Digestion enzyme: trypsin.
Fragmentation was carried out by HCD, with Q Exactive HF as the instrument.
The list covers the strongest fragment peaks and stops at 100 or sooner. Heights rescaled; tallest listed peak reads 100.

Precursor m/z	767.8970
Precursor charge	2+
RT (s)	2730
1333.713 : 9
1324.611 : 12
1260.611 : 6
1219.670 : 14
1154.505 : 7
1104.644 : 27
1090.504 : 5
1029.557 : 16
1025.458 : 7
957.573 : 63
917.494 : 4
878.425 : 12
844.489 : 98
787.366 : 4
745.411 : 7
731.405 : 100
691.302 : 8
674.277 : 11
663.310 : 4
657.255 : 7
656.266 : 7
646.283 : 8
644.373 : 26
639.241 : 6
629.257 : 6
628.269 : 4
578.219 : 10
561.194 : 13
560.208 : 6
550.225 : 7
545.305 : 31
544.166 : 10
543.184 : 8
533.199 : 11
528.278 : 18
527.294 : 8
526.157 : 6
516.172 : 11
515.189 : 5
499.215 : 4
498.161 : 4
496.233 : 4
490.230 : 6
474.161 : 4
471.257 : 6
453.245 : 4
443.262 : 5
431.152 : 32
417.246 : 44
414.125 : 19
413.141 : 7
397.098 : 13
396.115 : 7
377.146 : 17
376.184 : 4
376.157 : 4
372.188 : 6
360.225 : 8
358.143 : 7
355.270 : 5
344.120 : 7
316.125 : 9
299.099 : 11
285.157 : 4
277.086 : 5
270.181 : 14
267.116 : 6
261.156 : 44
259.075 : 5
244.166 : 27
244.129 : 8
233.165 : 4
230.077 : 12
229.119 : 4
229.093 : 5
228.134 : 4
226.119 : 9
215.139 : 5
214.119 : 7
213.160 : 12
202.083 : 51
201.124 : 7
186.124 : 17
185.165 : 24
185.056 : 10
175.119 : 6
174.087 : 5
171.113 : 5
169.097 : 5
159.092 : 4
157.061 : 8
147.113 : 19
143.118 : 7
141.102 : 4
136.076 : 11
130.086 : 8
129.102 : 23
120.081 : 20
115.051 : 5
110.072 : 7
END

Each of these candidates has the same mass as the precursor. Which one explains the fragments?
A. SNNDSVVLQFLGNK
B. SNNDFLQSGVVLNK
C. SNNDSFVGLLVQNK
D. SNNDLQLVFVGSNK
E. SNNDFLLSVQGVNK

E.

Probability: 99%
Fragment annotation: [(147.113, "y1"), (261.156, "y2"), (360.225, "y3"), (417.246, "y4"), (545.305, "y5"), (644.373, "y6"), (731.405, "y7"), (844.489, "y8"), (957.573, "y9"), (1104.644, "y10"), (1219.670, "y11"), (1333.713, "y12"), (202.083, "b2"), (316.125, "b3"), (431.152, "b4"), (578.219, "b5"), (691.302, "b6"), (129.102, "y1-H2O"), (130.086, "y1-NH3"), (244.129, "y2-NH3"), (528.278, "y5-NH3"), (185.056, "b2-NH3"), (299.099, "b3-NH3"), (413.141, "b4-H2O"), (414.125, "b4-NH3"), (560.208, "b5-H2O"), (561.194, "b5-NH3"), (674.277, "b6-NH3"), (787.366, "b7-NH3"), (174.087, "a2"), (550.225, "a5"), (663.310, "a6"), (186.124, "internal VN-CO"), (201.124, "internal LS"), (214.119, "internal VN"), (228.134, "internal VQ"), (229.093, "internal NN"), (230.077, "internal ND"), (285.157, "internal VQG"), (344.120, "internal NND"), (372.188, "internal SVQG"), (376.184, "internal DFL"), (377.146, "internal NDF"), (490.230, "internal NDFL"), (120.081, "F immonium")]